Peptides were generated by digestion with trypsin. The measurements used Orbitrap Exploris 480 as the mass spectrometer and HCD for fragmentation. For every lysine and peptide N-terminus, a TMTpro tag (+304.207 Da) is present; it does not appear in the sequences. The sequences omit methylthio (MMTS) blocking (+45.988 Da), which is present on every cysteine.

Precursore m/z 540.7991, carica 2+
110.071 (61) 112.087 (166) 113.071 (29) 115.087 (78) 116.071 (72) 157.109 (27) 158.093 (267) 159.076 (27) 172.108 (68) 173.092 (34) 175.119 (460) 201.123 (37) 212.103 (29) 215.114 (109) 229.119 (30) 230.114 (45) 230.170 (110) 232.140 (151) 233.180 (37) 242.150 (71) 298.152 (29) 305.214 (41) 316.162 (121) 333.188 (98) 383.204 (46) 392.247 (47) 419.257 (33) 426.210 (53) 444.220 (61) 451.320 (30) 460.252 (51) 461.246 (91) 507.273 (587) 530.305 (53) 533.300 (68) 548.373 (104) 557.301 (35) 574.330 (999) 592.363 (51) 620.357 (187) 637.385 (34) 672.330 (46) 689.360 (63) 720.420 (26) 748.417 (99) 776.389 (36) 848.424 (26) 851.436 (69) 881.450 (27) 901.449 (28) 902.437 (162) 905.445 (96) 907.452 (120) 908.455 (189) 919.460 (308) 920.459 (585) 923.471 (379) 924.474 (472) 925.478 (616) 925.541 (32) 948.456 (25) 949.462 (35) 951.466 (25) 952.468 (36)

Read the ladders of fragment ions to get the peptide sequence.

Since the precursor at m/z 540.7991 has charge 2+, its neutral mass is 1079.584 Da.

y series read C-terminus first; origin at water plus a proton (19.018):
y1 175.119: +156.101 = R
y2 232.140: +57.021 = G
y3 333.188: +101.048 = T
y4 461.246: +128.058 = Q
y5 574.330: +113.084 = L/I
y6 689.360: +115.030 = D
Final y -> MH+: 391.23 = S with the terminal +304.21

Here is the b series, read from the N-terminus and starting from a proton (1.007):
b1 392.247: +391.240 = S with the terminal +304.21
b2 507.273: +115.026 = D
b3 620.357: +113.084 = L/I
b4 748.417: +128.060 = Q
Beyond the last b ion, up to the whole peptide (MH+, less water): 314.16 = an unread stretch

So the match is SDIQTGR, and its mass works out to 1079.590 Da. The masses do not tell L from I, so that choice is not read from the ladders.

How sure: confident, 99%
What each peak is: y1 = 175.12, y2 = 232.14, y3 = 333.19, y4 = 461.25, y5 = 574.33, y6 = 689.36, b1 = 392.25, b2 = 507.27, b3 = 620.36, b4 = 748.42, y1-18 = 157.11, y1-17 = 158.09, y2-17 = 215.11, y3-17 = 316.16, y4-17 = 444.22, y5-17 = 557.30, y6-17 = 672.33, a3 = 592.36, a4 = 720.42, int TG = 159.08, int DI-28 = 201.12, int QT-18 = 212.10, int DI = 229.12, int QT = 230.11, int IQ = 242.15, immonium R-17 = 112.09, intact tag = 305.21